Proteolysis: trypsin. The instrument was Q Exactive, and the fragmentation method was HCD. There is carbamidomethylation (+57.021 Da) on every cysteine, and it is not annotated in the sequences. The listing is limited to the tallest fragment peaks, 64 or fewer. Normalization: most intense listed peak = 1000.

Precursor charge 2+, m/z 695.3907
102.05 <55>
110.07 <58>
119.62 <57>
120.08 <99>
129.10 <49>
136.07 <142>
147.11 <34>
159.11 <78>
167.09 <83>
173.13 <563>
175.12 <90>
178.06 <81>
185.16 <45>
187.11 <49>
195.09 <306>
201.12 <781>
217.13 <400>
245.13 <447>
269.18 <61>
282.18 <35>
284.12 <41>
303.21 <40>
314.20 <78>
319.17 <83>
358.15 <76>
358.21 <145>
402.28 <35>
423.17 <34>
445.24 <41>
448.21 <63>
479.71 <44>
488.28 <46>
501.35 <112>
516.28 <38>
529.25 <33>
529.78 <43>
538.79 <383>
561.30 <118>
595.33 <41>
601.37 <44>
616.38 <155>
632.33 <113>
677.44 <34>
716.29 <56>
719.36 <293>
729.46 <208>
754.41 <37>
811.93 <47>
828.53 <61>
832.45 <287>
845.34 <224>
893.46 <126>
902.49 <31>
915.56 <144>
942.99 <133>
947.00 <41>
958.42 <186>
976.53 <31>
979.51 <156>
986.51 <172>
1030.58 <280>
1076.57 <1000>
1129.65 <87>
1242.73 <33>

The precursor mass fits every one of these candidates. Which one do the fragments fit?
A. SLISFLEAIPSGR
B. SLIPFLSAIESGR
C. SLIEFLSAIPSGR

B. Series b and y, matched ions: 7 for A, 13 for B and 7 for C.

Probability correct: 99%
Marked peaks: y1 (175.12), y3 (319.17), y4 (448.21), y5 (561.30), y6 (632.33), y7 (719.36), y8 (832.45), y9 (979.51), y10 (1076.57), y10^2+ (538.79), y11^2+ (595.33), b2 (201.12), b3 (314.20), y10-H2O^2+ (529.78), a2 (173.13), PF-CO internal (217.13), PF internal (245.13), IPF internal (358.21), PFLS internal (445.24), PFLSA internal (516.28), imm(E) (102.05), imm(F) (120.08)
Probably mixed in: GHYTEGAELVDSVLDVVRK, 3+, precursor 696.36. Ions: y1 (147.11), b2 (195.09), y2 (303.21), b3 (358.15), y3 (402.28), y4 (501.35), y5 (616.38), b7 (716.29), y6 (729.46), y7 (828.53), b8 (845.34), y8 (915.56), b9 (958.42), y9 (1030.58), y10 (1129.65), y11 (1242.73)